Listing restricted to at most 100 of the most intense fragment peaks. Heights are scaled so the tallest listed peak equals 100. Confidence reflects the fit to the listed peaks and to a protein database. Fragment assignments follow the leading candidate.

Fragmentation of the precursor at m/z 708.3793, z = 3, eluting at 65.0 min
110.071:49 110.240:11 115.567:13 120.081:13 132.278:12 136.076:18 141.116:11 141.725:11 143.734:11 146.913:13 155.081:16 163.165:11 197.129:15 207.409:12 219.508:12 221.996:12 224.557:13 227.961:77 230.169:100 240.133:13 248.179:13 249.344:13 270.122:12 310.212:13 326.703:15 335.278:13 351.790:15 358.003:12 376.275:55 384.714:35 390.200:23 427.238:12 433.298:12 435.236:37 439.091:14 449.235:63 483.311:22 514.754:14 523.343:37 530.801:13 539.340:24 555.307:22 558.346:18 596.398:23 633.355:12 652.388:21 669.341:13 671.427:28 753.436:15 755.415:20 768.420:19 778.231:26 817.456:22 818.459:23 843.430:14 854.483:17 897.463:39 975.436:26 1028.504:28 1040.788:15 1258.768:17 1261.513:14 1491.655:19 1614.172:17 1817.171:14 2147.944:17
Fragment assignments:
110.07: immonium H
120.08: immonium F
230.17: cleaved tag
376.28: y1
384.71: b5²⁺
449.24: b6²⁺
514.75: b7²⁺
523.34: y2
555.31: b3
652.39: y3
753.44: y4
768.42: b5
854.48: y5
897.46: b6
1028.50: b7
Proposed sequence: (+229.16)-HSTVNEMLQTTEFK(+229.16) (almost certain)
PTMs: a TMT 6/10/11-plex tag on the N-terminus and a TMT 6/10/11-plex tag on K14 | Molecular formula: C87[13C]8H153N21[15N]2O29S | Monoisotopic mass: 2122.1134 Da | Matched intensity: 37% | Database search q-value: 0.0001 | Source protein: Transferrin 2 (Tsf2, Q9VTZ5) | Residues: 249-262 | Species: Drosophila melanogaster | Measured neutral mass: 2122.116 Da | Residues whose order the peaks leave open: H1-T3, V4-N5, L8-Q9

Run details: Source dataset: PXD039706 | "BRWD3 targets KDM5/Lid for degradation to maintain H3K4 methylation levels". Taxon: Drosophila melanogaster. Sample conditions: material: embryos; time: 18-24 h after egg laying; extract: anti-HA immunoprecipitation; mixed conditions: BRWD3-HA IP and Oregon-R control IP, 3 replicates each. Protease: trypsin. Acquired on Orbitrap Fusion with HCD.